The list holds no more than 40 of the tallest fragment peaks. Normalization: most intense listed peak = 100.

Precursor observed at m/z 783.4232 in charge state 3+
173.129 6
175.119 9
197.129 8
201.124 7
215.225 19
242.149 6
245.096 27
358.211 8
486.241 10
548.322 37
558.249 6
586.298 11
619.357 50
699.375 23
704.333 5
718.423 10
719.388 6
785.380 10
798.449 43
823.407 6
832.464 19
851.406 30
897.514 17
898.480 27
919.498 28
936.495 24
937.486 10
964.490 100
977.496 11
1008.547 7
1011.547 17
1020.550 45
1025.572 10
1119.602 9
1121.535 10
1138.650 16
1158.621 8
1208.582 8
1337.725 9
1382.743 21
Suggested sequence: ISENNINLIFAVTSNVAPLYR
Match probability: 99%
Modifications: none | Mass error: -2.5 ppm | Measured neutral mass: 2347.248 Da | Residues whose order the peaks leave open: I1-S2, E3-N5, I6-N7, P18-Y20
Peak identities:
173.129 6 a2
175.119 9 y1
197.129 8 unassigned
201.124 7 b2
215.225 19 unassigned
242.149 6 unassigned
245.096 27 unassigned
358.211 8 unassigned
486.241 10 unassigned
548.322 37 y4
558.249 6 b5
586.298 11 unassigned
619.357 50 y5
699.375 23 unassigned
704.333 5 unassigned
718.423 10 y6
719.388 6 unassigned
785.380 10 b7
798.449 43 unassigned
823.407 6 unassigned
832.464 19 y7
851.406 30 unassigned
897.514 17 unassigned
898.480 27 unassigned
919.498 28 y8
936.495 24 unassigned
937.486 10 unassigned
964.490 100 unassigned
977.496 11 unassigned
1008.547 7 unassigned
1011.547 17 b9
1020.550 45 y9
1025.572 10 unassigned
1119.602 9 y10
1121.535 10 unassigned
1138.650 16 unassigned
1158.621 8 b10
1208.582 8 unassigned
1337.725 9 y12
1382.743 21 unassigned

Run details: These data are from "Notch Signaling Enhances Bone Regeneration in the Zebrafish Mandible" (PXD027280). The analysed material came from Danio rerio. The sample: material: regenerating mandible tissue. Proteins were digested with trypsin. MS/MS acquired on Q Exactive HF. Fragments with a clear isotope pattern were recalculated as singly charged ions.